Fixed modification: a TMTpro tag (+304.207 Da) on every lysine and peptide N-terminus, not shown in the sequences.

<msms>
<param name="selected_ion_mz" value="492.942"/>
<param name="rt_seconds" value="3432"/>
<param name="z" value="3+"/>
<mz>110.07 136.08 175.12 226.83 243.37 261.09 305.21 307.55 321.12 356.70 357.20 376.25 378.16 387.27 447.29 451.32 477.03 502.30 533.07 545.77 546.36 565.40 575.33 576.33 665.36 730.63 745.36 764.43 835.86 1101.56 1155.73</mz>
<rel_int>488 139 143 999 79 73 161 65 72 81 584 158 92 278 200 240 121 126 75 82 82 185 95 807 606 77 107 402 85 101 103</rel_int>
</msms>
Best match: AAEHVYN[Deamidated]VLR, 0.99
Molecular formula: C60[13C]7H106N16[15N]2O19
Explained intensity: 63%
Observed mass: 1475.804 Da
Peak annotations: 110.07 immonium H; 136.08 immonium Y; 175.12 y1; 305.21 whole tag; 357.20 b4^2+; 376.25 b1; 378.16 int(VYN[Deamidated]); 387.27 y3; 447.29 b2; 502.30 y4; 545.77 b7^2+; 576.33 b3; 665.36 y5; 764.43 y6; 1101.56 y9

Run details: Peptides were produced with trypsin as the protease. Spectrometer: Orbitrap Fusion Lumos.